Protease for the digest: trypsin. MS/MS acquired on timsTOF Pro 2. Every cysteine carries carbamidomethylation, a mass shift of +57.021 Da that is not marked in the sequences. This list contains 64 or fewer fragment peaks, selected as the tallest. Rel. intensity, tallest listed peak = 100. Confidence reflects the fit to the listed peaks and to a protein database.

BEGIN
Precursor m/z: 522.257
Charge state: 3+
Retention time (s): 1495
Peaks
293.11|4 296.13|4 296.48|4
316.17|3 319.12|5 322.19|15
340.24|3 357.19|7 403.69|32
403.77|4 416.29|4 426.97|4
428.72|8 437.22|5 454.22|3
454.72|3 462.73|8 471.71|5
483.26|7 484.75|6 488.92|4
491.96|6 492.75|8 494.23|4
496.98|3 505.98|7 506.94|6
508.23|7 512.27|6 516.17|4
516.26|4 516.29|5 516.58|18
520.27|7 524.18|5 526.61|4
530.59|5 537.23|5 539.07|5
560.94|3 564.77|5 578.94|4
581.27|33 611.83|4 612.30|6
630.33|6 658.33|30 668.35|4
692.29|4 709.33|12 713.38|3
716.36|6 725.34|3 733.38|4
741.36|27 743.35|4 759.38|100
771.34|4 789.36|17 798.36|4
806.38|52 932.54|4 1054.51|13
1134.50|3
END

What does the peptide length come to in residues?
Residues: 14.

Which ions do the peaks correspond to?
y2 322.19
y7(2+) 403.69
b8(2+) 428.72
y3 437.22
y8(2+) 454.22
b9(2+) 492.75
y4 494.23
prec-H2O(3+) 516.26
prec-NH3(3+) 516.58
b11(2+) 564.77
y5 581.27
a6 630.33
b6 658.33
y6-NH3 692.29
y6 709.33
b7-H2O 741.36
b7 759.38
y7-NH3 789.36
y7 806.38
y9 1054.51

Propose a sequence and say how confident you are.
#1 GERPAFTPQSGN(+0.98)FR	99%

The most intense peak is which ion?
m/z 759.38 is labelled b7, which refers to the first 7 residues (GERPAFT), charge 1+.

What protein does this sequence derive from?
Nucleolin 1 (NUCL1, Q9FVQ1), residues 379 to 392; number of other genes with the same peptide: 3.